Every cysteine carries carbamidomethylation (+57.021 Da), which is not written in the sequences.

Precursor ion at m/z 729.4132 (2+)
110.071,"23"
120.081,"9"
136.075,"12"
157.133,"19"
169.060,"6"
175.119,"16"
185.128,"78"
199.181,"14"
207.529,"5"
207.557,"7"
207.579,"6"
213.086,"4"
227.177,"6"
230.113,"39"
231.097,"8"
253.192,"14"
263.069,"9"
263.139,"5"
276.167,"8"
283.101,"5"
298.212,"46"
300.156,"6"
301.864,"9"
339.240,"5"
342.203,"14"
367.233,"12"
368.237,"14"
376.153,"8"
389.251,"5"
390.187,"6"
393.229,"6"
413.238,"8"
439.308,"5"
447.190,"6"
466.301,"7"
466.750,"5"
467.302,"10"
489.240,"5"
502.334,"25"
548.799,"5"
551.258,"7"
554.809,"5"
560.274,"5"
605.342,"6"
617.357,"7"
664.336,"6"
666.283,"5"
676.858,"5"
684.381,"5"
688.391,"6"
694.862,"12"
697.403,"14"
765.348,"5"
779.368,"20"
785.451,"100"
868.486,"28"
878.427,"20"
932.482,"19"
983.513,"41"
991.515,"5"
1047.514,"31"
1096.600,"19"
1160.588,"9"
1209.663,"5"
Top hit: IALLDM(+15.99)PADLLTR (very likely)
Modified residues: oxidation on M6
Mass error: +10.9 ppm
Intensity explained: 62%
Bonds covered: 11 of 12
Measured neutral mass: 1456.812 Da
Residues the ladder does not order: I1-A2
Peak annotations: 175.12 = y1+; 276.17 = y2+; 389.25 = y3+; 502.33 = y4+; 617.36 = y5+; 688.39 = y6+; 785.45 = y7+; 393.23 = y7++; 932.48 = y8+; 466.75 = y8++; 1047.51 = y9+; 1160.59 = y10+; 185.13 = b2+; 298.21 = b3+; 868.49 = y8-CH4SO+; 983.51 = y9-CH4SO+; 1096.60 = y10-CH4SO+; 157.13 = a2+; 697.40 = prec-CH4SO++; 199.18 = int LL-CO; 227.18 = int LL; 263.07 = int DM(+15.99); 300.16 = int ADL; 342.20 = int LLD; 376.15 = int LDM(+15.99); 413.24 = int ALLD; 489.24 = int LLDM(+15.99)

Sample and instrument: Digestion: trypsin. Data were collected with HCD fragmentation on Q Exactive.